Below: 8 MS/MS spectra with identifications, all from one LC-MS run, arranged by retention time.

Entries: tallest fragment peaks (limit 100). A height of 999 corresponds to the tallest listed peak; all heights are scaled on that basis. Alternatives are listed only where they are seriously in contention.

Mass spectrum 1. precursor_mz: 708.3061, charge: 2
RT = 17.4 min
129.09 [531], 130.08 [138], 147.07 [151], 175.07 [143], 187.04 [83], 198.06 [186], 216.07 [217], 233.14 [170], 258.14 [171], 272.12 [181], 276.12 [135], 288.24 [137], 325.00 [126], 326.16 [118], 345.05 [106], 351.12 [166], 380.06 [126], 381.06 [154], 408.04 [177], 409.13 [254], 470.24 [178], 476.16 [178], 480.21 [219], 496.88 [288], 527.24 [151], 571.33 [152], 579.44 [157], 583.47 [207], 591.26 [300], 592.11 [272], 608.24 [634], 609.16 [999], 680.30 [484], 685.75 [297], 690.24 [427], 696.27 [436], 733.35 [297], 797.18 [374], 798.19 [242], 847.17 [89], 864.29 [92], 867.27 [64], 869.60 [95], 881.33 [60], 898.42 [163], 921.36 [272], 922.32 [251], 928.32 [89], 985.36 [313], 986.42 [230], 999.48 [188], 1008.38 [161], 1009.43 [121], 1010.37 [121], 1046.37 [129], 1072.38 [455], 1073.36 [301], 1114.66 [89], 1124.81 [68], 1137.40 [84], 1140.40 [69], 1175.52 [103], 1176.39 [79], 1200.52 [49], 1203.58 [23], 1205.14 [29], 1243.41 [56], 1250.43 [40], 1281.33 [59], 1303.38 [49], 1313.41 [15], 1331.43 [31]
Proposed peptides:
* GASQSGMTGYGM[Oxidation]PR 98%
Annotated peaks: 175.07: y1+; 272.12: y2+; 476.16: y4+; 696.27: y6+; 797.18: y7+; 928.32: y8+; 985.36: y9+; 1072.38: y10+; 1200.52: y11+; 129.09: b2+; 216.07: b3+; 198.06: b3-H2O+; 470.24: b6-H2O+; 798.19: y7+ isotope; 986.42: y9+ isotope; 1073.36: y10+ isotope

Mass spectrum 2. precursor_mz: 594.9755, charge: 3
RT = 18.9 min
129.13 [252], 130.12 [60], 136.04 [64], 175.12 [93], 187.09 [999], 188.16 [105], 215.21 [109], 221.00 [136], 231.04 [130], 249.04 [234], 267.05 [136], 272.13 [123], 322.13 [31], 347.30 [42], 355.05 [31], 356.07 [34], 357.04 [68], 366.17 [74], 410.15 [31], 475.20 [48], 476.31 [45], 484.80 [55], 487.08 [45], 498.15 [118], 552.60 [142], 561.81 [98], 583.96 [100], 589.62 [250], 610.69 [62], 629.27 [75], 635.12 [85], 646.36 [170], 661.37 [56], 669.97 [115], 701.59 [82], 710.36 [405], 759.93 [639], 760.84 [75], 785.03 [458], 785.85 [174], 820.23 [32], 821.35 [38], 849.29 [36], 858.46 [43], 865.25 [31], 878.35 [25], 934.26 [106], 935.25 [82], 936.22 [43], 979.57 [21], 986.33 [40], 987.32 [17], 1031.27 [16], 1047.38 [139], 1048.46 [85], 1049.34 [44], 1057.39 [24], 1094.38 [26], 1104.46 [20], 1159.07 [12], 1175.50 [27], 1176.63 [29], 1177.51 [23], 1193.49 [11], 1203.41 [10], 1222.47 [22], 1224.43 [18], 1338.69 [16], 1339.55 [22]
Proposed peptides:
* TITEYKLNDDDKTVK 99%
Annotated peaks: 347.30: y3+; 475.20: y4+; 820.23: y7+; 934.26: y8+; 1047.38: y9+; 1175.50: y10+; 1338.69: y11+; 669.97: y11++; 785.03: y13++; 215.21: b2+; 849.29: b7+; 1193.49: b10+; 129.13: y1-H2O+; 187.09: a2+; 136.04: Imm-Y; 1048.46: y9+ isotope

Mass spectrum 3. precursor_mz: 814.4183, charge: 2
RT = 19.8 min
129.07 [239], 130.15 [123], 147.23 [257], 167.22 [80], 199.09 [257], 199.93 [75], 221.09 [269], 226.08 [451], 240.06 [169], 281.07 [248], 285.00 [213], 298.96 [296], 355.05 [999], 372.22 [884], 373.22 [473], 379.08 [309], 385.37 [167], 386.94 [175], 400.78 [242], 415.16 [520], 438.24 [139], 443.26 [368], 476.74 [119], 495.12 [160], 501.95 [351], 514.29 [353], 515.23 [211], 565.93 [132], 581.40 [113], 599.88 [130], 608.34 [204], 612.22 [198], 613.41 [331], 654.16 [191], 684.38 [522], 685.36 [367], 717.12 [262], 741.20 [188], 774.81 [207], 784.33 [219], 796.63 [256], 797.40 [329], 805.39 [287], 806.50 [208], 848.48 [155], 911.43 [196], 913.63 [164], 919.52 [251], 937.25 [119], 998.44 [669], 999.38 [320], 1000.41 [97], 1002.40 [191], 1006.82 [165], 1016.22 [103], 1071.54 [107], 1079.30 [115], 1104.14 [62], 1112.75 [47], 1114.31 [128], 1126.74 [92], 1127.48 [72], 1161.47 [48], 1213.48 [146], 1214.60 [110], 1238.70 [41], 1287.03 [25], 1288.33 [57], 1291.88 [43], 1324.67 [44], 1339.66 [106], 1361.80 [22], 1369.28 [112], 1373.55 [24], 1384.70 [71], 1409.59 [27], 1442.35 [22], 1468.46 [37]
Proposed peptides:
* [Gln->pyro-Glu]-QSSESQSQVAVAAPKK 99%
Annotated peaks: 147.23: y1+; 372.22: y3+; 443.26: y4+; 514.29: y5+; 613.41: y6+; 684.38: y7+; 911.43: y9+; 998.44: y10+; 1126.74: y11+; 1213.48: y12+; 199.09: b2+; 415.16: b4+; 501.95: b5+; 717.12: b7+; 1114.31: b11+; 129.07: y1-H2O+; 1324.67: y13-H2O+; 612.22: b6-H2O+; 1238.70: b13-H2O+; 805.39: prec-H2O++; 999.38: y10+ isotope; 1214.60: y12+ isotope

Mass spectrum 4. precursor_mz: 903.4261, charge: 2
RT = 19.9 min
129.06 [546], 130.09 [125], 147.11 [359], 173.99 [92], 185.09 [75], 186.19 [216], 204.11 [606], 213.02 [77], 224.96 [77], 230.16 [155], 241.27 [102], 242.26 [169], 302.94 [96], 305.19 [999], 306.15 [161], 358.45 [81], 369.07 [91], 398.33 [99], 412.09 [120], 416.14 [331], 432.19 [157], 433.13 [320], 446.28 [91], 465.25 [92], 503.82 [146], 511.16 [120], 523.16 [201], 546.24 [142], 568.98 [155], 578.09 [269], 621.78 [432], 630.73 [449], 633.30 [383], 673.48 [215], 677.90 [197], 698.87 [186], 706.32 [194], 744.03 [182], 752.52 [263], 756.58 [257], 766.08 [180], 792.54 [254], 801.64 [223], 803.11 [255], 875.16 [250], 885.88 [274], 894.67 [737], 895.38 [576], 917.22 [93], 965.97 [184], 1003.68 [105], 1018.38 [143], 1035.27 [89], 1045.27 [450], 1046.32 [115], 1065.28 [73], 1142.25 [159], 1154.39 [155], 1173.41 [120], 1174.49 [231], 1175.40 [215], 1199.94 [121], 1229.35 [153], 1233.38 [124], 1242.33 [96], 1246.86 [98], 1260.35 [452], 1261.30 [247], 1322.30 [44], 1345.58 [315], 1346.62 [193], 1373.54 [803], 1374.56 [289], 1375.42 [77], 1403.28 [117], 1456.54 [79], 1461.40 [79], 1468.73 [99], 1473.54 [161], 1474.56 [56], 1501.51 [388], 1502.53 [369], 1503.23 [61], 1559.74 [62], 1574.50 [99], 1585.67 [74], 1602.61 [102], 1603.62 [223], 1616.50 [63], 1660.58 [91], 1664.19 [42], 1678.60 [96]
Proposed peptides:
* [Acetyl]-MEEQSRNQQSLQTGK 99%
Annotated peaks: 147.11: y1+; 204.11: y2+; 305.19: y3+; 433.13: y4+; 546.24: y5+; 633.30: y6+; 752.52: y13++; 173.99: b1+; 302.94: b2+; 432.19: b3+; 803.11: b6+; 917.22: b7+; 1045.27: b8+; 1173.41: b9+; 1260.35: b10+; 630.73: b10++; 1373.54: b11+; 1501.51: b12+; 1602.61: b13+; 129.06: y1-H2O+; 416.14: y4-NH3+; 1242.33: b10-H2O+; 1585.67: b13-NH3+; 894.67: prec-H2O++; 895.38: prec-NH3++; 1046.32: b8+ isotope; 1261.30: b10+ isotope; 1502.53: b12+ isotope

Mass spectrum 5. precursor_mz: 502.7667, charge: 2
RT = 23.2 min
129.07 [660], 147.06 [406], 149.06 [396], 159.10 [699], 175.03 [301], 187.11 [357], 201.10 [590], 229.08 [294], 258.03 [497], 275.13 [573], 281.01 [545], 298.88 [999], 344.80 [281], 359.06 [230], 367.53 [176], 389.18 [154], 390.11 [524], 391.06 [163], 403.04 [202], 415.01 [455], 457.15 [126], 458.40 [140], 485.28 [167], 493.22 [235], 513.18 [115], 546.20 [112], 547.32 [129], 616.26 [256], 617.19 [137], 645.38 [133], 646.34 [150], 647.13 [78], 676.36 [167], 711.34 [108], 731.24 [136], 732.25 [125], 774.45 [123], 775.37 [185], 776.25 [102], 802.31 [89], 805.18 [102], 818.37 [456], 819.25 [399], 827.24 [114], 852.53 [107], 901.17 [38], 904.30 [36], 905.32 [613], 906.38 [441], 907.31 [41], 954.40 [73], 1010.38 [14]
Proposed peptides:
* VSSDLIDQK 99%
Annotated peaks: 147.06: y1+; 275.13: y2+; 390.11: y3+; 616.26: y5+; 731.24: y6+; 818.37: y7+; 905.32: y8+; 187.11: b2+; 389.18: b4+; 129.07: y1-H2O+; 159.10: a2+; 391.06: y3+ isotope; 617.19: y5+ isotope; 906.38: y8+ isotope

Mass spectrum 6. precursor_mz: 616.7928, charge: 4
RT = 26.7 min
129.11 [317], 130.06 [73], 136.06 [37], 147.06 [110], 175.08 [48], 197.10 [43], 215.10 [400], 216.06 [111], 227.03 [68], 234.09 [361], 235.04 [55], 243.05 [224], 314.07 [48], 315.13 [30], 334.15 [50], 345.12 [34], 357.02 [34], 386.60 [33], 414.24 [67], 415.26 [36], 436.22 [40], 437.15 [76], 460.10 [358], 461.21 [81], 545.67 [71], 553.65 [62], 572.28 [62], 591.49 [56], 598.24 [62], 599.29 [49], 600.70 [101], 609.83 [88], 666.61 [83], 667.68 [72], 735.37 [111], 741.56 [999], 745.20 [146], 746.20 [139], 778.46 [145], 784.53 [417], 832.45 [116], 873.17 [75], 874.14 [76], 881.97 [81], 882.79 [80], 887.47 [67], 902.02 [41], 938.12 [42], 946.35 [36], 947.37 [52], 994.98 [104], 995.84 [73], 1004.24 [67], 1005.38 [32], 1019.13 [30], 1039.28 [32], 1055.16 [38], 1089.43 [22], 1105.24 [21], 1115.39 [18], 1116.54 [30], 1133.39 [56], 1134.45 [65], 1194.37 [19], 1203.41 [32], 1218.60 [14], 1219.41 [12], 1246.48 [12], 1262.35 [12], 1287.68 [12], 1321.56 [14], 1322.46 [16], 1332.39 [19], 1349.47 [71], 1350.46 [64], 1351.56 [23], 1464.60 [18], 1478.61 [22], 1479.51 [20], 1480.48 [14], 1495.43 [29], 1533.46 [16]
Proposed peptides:
* LESVNRDVSMDESEKGEVPESK 99%
Annotated peaks: 147.06: y1+; 234.09: y2+; 460.10: y4+; 745.20: y7+; 437.15: y8++; 1089.43: y10+; 609.83: y11++; 1464.60: y13+; 741.56: y20+++; 784.53: y21+++; 243.05: b2+; 1246.48: b11+; 129.11: y1-H2O+; 600.70: y11-H2O++; 735.37: y20-H2O+++; 778.46: y21-H2O+++; 215.10: a2+; 461.21: y4+ isotope

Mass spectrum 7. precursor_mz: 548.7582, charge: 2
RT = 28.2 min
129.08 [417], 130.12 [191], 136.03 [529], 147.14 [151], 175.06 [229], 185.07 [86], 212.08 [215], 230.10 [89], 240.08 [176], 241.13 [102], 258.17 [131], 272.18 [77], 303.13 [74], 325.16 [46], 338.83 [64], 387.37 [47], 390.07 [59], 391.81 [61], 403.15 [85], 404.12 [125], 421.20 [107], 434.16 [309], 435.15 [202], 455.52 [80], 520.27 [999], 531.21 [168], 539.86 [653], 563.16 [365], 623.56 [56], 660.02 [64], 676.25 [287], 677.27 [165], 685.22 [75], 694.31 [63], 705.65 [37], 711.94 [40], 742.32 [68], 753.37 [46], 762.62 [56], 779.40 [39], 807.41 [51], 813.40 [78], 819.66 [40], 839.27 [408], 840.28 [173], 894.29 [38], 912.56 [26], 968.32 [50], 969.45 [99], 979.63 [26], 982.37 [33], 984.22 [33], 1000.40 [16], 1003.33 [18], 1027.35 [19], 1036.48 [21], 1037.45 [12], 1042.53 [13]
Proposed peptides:
* QEYLEMQR 99%
Annotated peaks: 175.06: y1+; 303.13: y2+; 434.16: y3+; 563.16: y4+; 676.25: y5+; 338.83: y5++; 839.27: y6+; 968.32: y7+; 258.17: b2+; 421.20: b3+; 240.08: b2-H2O+; 403.15: b3-H2O+; 404.12: b3-NH3+; 230.10: a2+; 894.29: a7+; 539.86: prec-H2O++; 136.03: Imm-Y; 677.27: y5+ isotope; 840.28: y6+ isotope

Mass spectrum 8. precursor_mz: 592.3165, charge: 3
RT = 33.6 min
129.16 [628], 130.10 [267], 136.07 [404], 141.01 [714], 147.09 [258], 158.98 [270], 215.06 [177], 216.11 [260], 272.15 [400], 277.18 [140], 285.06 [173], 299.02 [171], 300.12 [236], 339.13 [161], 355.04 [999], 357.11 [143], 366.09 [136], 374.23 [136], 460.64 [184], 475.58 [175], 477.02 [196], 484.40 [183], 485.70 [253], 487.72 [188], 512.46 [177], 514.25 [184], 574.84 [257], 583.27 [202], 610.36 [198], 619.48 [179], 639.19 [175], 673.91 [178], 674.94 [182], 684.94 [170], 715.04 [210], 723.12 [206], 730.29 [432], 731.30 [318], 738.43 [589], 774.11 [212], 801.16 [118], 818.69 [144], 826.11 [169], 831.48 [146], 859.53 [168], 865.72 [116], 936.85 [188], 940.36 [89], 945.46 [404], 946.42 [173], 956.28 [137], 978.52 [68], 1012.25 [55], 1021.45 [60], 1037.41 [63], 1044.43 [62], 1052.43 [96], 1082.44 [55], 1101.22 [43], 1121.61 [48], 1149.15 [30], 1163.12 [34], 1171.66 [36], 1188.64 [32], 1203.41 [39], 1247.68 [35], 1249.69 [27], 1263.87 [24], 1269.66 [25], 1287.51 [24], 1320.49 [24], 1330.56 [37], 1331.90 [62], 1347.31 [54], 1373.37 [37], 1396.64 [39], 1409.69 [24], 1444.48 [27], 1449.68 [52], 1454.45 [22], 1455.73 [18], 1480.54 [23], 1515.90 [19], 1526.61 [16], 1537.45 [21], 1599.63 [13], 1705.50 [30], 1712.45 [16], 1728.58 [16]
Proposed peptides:
* LWETSNVSKPSATNLK 99%
Annotated peaks: 147.09: y1+; 374.23: y3+; 730.29: y7+; 945.46: y9+; 1044.43: y10+; 673.91: y13++; 738.43: y14++; 831.48: y15++; 300.12: b2+; 215.06: b3++; 129.16: y1-H2O+; 272.15: a2+; 366.09: b6++ or y7++; 158.98: Imm-W; 946.42: y9+ isotope

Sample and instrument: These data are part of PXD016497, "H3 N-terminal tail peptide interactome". Organism of origin: Xenopus laevis. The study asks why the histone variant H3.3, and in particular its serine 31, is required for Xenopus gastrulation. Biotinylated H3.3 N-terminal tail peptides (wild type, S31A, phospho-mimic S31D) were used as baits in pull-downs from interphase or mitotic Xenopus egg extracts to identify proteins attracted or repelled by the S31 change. Sample details: material: egg extract; extract: biotinylated H3.3 N-terminal tail peptide pull-down, streptavidin beads. The protein sample was treated with trypsin for digestion. The measurements used Orbitrap Fusion as the mass spectrometer and HCD for fragmentation. Fragments were measured at unit resolution, so match them within 0.5 m/z.